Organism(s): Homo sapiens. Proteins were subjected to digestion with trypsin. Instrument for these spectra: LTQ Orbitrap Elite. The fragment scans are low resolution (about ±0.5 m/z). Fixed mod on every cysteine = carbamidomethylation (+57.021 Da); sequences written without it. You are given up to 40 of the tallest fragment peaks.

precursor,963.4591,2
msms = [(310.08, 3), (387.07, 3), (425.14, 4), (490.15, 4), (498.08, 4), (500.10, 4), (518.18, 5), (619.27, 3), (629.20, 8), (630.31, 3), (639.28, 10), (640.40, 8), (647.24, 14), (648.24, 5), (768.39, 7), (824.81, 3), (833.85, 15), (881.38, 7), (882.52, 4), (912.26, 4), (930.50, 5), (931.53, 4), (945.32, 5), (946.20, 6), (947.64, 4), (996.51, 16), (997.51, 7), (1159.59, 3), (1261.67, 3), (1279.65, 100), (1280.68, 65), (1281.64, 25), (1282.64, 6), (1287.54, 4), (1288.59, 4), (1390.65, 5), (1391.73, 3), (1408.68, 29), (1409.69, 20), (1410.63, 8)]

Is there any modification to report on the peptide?
Yes, the following: a heavy SILAC label on R17.

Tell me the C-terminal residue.
Arginine (R).

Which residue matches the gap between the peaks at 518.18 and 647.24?
Observed difference: 129.06. Matching residue: glutamate (E). Residue mass: 129.04.

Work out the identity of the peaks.
310.08 is y2; 387.07 is b4-H2O; 425.14 is y3; 490.15 is a5; 500.10 is b5-H2O; 518.18 is b5; 619.27 is a6; 629.20 is b6-H2O; 630.31 is b6-H2O M+1; 639.28 is y5; 647.24 is b6; 648.24 is b6 M+1; 768.39 is y6; 833.85 is y15++; 881.38 is y7; 882.52 is y7 M+1; 930.50 is b9; 996.51 is y8; 997.51 is y8 M+1; 1261.67 is y11-H2O; 1279.65 is y11; 1280.68 is y11 M+1; 1287.54 is b12; 1288.59 is b12 M+1; 1390.65 is y12-H2O; 1408.68 is y12; 1409.69 is y12 M+1

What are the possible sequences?
MESGIEPSVDLETLDER[Label:13C(6)] - 99%

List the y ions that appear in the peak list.
y2, y3, y5, y6, y7, y8, y11, y12 and y15.